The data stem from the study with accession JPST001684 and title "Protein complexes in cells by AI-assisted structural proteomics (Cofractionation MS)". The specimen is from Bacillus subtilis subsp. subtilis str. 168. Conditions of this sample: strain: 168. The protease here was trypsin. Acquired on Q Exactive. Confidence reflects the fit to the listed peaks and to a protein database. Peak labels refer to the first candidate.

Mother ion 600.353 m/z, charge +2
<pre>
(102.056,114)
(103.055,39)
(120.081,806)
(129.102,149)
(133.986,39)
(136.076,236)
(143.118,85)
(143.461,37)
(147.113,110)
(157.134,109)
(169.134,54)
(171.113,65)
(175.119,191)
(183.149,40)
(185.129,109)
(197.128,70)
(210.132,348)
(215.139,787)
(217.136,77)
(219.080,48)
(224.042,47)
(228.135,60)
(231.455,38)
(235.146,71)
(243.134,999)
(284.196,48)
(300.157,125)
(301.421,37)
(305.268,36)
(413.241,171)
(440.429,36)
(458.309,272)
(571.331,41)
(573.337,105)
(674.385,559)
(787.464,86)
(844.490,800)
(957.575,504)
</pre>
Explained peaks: 175.12 [y1] | 458.31 [y4] | 573.34 [y5] | 674.39 [y6] | 787.46 [y7] | 844.49 [y8] | 957.58 [y9] | 243.13 [b2] | 413.24 [b4] | 215.14 [a2] | 143.12 [int LG-CO] | 171.11 [int LG] | 284.20 [int LGI] | 300.16 [int ELG] | 102.06 [Imm-E]
Assignment: LELGITDGLIR, probability 99%
Modified residues: none
Theoretical neutral mass: 1198.6921 Da
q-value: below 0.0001
From protein: Cystathionine gamma-lyase (mccB, O05394)
Protein positions: 347-357
Residues whose order the peaks leave open: L1-E2, G8-I10